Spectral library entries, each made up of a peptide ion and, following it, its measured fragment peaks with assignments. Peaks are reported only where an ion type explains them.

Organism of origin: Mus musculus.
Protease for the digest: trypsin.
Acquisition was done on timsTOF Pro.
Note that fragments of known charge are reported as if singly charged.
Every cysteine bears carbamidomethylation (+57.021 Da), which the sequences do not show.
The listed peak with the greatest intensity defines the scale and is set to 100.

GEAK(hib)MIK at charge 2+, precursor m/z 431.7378
258.110 2 b3+
260.202 2 y2+
391.238 5 y3+
603.287 3 b5+
605.365 21 y4+
676.403 100 y5+
698.357 4 b6-H2O+
716.362 10 b6+
862.470 35 parent+
Posterior probability: 90%

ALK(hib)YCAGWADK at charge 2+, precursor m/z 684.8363
333.179 1 y3+
371.265 1 a3+
399.260 9 b3+
562.322 1 b4+
576.275 4 y5+
647.315 3 y6+
807.345 10 y7+
970.410 25 y8+
1184.540 24 y9+
1368.664 100 parent+
Posterior probability: 90%

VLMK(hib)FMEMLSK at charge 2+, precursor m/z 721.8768
346.177 2 int MK(hib)
347.227 3 y3+
478.271 4 y4+
558.332 10 b4+
606.794 3 y9-H2O++
607.312 7 y5+
705.401 4 b5+
712.869 3 parent-H2O++
738.352 14 y6+
836.449 4 b6+
885.420 37 y7+
1099.556 18 y8+
1230.593 44 y9+
1343.679 13 y10+
1442.748 100 parent+
Posterior probability: 90%

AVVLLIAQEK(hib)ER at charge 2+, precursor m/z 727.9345
270.177 3 b3+
329.147 2 int AQE
355.270 7 a4+
383.266 14 b4+
468.354 7 a5+
480.268 2 y7++
496.349 29 b5+
518.287 12 y3+
536.810 2 y8++
609.431 21 b6+
647.330 15 y4+
680.469 17 b7+
758.365 9 y5-NH3+
775.396 38 y5+
828.426 2 y6-H2O+
829.411 5 y6-NH3+
846.432 100 y6+
937.573 3 b9+
941.504 7 y7-H2O+
959.519 78 y7+
1072.605 21 y8+
1185.686 31 y9+
1284.748 17 y10+
Posterior probability: 90%